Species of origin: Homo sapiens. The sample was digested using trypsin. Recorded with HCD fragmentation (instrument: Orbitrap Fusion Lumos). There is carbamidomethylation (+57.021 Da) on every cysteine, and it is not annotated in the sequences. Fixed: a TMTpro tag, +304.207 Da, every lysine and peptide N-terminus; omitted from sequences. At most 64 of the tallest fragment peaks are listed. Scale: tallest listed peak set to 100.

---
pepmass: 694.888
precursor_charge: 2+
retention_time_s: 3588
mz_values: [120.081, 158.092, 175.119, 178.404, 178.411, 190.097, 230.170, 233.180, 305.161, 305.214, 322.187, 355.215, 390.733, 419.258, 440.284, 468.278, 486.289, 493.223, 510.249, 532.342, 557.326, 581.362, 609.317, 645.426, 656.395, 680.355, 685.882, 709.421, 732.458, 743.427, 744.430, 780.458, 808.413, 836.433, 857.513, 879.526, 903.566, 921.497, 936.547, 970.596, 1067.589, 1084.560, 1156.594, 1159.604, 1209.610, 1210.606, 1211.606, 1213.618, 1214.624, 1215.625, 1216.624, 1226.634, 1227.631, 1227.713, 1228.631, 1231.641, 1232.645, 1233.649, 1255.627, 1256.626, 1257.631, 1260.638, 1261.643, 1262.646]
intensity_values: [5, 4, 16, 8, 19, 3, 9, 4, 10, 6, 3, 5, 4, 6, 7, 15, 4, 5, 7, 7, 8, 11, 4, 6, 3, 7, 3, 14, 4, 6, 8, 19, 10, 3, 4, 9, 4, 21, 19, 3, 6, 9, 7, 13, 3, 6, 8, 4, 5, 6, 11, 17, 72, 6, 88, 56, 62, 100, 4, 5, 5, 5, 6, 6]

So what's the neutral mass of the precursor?
Result 1387.761 Da; calc: (m/z − 1.00728) × 2.

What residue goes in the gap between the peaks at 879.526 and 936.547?
The gap equals 57.021 and corresponds to glycine (G), which has a residue mass of 57.021.

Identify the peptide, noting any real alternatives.
YLQAVGMFR (confident)

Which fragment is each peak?
120.08: F immonium, 158.09: y1-NH3, 175.12: y1, 305.16: y5 2+, 305.21: tag ion, 322.19: y2, 440.28: a1, 468.28: b1, 493.22: y4-NH3, 510.25: y4, 581.36: b2, 609.32: y5, 680.36: y6, 685.88: prec-H2O 2+, 709.42: b3, 780.46: b4, 808.41: y7, 879.53: b5, 921.50: y8, 936.55: b6, 1067.59: b7

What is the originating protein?
Cytoplasmic aconitate hydratase (ACO1, P21399), residues 336 to 344.